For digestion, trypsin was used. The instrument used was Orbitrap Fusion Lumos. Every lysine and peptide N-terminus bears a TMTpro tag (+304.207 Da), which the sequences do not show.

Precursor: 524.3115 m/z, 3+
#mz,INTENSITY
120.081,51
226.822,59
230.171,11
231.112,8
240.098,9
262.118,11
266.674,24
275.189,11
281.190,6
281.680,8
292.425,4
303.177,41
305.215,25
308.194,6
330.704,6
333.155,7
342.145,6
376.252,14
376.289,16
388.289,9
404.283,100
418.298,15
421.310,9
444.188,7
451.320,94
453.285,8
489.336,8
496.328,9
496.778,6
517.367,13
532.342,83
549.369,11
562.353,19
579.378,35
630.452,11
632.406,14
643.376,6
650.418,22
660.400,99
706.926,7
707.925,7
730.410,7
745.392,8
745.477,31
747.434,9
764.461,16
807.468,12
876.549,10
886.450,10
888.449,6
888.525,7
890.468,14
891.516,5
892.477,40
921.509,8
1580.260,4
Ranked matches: {"VQQFNAQK": "99%"}
Mods: only the fixed ones
Formula: C58[13C]14H117N15[15N]4O19
Matched intensity: 58%
Backbone bonds with an ion: 7 of 7
Measured neutral mass: 1569.913 Da
Peptide ends: one end was not made by the enzyme
Order not fixed by the main ion series: none
Interpreted peaks:
mz,ion
451.320,y_1 +K
579.378,y_2 +Q
650.418,y_3 +A
764.461,y_4 +N
404.283,b_1 +V
532.342,b_2 +Q
660.400,b_3 +Q
807.468,b_4 +F
921.509,b_5 +N
562.353,y_2-NH3
281.680,y_2-NH3^2
747.434,y_4-NH3
643.376,b_3-NH3
376.289,a_1
632.406,a_3
262.118,FN internal
333.155,FNA internal
120.081,imm F
305.215,tag ion